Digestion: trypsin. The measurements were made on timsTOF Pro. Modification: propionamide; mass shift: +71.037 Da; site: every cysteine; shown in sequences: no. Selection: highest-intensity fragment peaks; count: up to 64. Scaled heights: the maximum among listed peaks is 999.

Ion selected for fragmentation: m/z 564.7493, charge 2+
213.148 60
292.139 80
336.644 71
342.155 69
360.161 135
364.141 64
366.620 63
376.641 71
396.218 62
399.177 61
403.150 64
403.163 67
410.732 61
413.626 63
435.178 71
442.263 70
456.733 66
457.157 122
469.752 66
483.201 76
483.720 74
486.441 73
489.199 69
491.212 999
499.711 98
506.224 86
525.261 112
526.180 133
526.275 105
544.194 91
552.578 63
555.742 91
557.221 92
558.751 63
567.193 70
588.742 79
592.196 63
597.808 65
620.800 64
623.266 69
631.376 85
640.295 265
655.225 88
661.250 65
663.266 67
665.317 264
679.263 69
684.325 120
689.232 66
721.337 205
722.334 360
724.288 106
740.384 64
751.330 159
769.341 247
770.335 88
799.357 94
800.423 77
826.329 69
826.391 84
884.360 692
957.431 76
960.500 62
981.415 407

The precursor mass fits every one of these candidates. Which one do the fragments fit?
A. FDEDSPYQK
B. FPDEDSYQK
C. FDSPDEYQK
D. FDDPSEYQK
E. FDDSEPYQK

B
Per candidate, the matched b and y ions number 2 for A, 8 for B, 2 for C, 2 for D and 2 for E.

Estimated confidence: 99%
Fragment annotation:
| m/z | ion |
|---|---|
| 360.161 | b3 |
| 457.157 | internal-PDED |
| 489.199 | b4 |
| 491.212 | y8^2 |
| 525.261 | y4 |
| 555.742 | precursor-H2O^2 |
| 623.266 | y5-NH3 |
| 640.295 | y5 |
| 751.330 | y6-H2O |
| 769.341 | y6 |
| 884.360 | y7 |
| 981.415 | y8 |